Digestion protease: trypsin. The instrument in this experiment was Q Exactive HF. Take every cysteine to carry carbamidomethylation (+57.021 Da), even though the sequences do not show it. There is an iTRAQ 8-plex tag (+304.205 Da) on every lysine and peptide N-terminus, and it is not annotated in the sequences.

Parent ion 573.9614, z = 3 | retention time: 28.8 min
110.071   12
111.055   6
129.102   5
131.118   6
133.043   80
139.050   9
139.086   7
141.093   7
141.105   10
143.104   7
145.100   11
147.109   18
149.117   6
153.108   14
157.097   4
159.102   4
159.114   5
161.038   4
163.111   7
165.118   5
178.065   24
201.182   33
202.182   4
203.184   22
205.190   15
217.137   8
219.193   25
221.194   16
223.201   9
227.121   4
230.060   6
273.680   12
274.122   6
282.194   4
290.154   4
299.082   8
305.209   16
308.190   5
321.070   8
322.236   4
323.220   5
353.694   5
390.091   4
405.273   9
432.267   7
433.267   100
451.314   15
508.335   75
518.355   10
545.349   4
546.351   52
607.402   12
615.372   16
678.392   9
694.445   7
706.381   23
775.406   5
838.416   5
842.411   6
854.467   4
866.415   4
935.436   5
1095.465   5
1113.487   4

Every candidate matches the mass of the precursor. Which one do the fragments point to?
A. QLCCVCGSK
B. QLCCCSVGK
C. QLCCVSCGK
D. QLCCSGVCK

QLCCCSVGK, choice B.

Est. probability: 0.99
Fragment annotation: 451.314 (y1), 508.335 (y2), 607.402 (y3), 694.445 (y4), 854.467 (y5), 433.267 (b1), 546.351 (b2), 706.381 (b3), 866.415 (b4), 1113.487 (b6), 1095.465 (b6-18), 405.273 (a1), 518.355 (a2), 678.392 (a3), 838.416 (a4), 133.043 (immonium C(cam)), 305.209 (cleaved tag)